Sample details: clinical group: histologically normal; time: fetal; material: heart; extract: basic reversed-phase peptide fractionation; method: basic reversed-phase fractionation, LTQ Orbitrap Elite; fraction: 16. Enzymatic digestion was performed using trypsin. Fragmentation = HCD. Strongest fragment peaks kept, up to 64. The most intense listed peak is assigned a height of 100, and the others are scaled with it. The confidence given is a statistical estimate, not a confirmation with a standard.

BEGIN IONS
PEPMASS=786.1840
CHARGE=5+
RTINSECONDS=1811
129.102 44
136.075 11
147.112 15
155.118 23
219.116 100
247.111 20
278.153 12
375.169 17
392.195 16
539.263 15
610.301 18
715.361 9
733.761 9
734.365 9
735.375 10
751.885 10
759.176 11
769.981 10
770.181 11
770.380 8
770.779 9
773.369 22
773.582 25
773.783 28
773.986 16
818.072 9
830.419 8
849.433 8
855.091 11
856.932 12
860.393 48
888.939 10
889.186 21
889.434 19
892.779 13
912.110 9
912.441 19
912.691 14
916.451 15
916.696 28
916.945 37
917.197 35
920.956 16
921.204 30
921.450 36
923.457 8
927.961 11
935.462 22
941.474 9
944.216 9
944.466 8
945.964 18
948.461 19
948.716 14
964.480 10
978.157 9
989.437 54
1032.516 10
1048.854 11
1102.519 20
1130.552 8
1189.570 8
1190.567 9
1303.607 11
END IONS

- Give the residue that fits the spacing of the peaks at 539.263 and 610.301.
  The spacing comes out at 71.038. That corresponds to alanine (A), residue mass 71.037.

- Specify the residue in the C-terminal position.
  Lysine (K).

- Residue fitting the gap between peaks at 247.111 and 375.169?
  The peaks are 128.058 apart, matching glutamine (Q) with residue mass 128.059.

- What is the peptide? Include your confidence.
  M(+15.99)VQEAEKYKAEDEKQRDKVSSKNSLESYAFNMK
Conf.: firm, 99%

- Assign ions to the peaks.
  219.12	a2+
989.44	y8+
860.39	y7+
129.10	y1-H2O+
773.37	y6+
935.46	y24+++
247.11	b2+
1102.52	y9+
912.44	b15++
610.30	y5+
375.17	b3+
392.20	y3+
539.26	y4+
147.11	y1+
278.15	y2+
136.08	imm Y
1303.61	y11+
1032.52	y26+++
1190.57	y10+ M+1
978.16	y25+++
1189.57	y10+
830.42	y21+++

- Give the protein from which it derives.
  Heat shock cognate 71 kDa protein (HSPA8, P11142), residues 518 to 550.

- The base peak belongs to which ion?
  mz=219.116; ion=a2+; description=the first 2 residues (MV), charge 1+, minus CO